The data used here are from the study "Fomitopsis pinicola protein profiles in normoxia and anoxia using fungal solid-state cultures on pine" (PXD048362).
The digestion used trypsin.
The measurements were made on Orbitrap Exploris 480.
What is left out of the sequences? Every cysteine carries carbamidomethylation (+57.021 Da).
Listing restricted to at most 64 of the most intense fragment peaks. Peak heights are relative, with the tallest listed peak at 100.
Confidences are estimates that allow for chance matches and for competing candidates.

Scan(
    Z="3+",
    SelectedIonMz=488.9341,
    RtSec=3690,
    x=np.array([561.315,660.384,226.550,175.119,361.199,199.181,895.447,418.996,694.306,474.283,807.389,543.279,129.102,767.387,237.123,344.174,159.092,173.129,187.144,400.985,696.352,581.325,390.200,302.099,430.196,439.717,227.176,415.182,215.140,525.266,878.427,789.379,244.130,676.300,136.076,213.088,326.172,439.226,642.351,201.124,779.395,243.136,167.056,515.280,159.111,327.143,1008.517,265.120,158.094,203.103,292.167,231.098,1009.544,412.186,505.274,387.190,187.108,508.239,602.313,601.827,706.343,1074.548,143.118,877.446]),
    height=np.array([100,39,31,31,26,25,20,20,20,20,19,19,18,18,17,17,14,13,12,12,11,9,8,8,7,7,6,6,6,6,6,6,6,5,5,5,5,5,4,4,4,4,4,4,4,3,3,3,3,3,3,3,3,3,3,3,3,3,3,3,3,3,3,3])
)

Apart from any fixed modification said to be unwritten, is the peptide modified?
No, none.

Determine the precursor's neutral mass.
1463.780 Da [(m/z − 1.00728) × 3].

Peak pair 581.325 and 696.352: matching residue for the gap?
The peaks are 115.027 apart, matching aspartate (D) with residue mass 115.027.

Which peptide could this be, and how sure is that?
LLETIQADMFKR 99%

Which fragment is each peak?
175.119: y1
199.181: a2
895.447: y7
767.387: y6
696.352: y5
581.325: y4
439.717: y7-17^2
227.176: b2
878.427: y7-17
439.226: y7-18^2
158.094: y1-17
Likely interfering peptide: TYKDEGLVSLWR/3 at m/z 489.59, with b2 265.120, y2 361.199, y3 474.283, b4 508.239, y4 561.315, y5 660.384, b6 694.306, b7 807.389